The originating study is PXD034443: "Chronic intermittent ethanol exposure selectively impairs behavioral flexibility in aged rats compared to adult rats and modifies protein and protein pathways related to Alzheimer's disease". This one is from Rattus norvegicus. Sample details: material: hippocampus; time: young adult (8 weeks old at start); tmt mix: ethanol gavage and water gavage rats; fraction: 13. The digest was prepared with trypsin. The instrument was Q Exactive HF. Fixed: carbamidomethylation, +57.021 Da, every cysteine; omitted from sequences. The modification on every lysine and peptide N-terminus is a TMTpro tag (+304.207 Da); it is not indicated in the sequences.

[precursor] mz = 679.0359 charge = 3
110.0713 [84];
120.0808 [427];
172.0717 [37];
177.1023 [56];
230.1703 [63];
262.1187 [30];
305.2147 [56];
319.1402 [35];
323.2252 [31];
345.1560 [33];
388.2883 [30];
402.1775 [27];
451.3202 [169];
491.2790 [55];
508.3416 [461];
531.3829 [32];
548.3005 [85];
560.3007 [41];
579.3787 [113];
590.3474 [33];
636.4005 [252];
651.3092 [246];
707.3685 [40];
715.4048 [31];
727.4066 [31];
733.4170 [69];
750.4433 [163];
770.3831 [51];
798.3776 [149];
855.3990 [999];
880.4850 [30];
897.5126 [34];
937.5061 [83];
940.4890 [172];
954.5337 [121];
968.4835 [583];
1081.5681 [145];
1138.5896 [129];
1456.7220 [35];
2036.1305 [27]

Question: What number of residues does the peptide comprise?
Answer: The peptide is 14 residues long.

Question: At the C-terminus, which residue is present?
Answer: Lysine, written K.

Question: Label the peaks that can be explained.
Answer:
855.3990 b5
968.4835 b6
508.3416 y2
120.0808 F immonium
636.4005 y4
651.3092 b3
940.4890 a6
451.3202 y1
750.4433 y5
798.3776 b4
1081.5681 b7
1138.5896 b8
954.5337 y7
579.3787 y3
937.5061 y7-17
733.4170 y5-17
305.2147 tag ion
491.2790 b2
770.3831 a4
172.0717 NG internal
1456.7220 b11
319.1402 GFN internal
897.5126 y6
880.4850 y6-17
262.1187 FN internal

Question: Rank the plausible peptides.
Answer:
- GECFGLLGFNGAGK | secure, 99%

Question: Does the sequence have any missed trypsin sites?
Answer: No.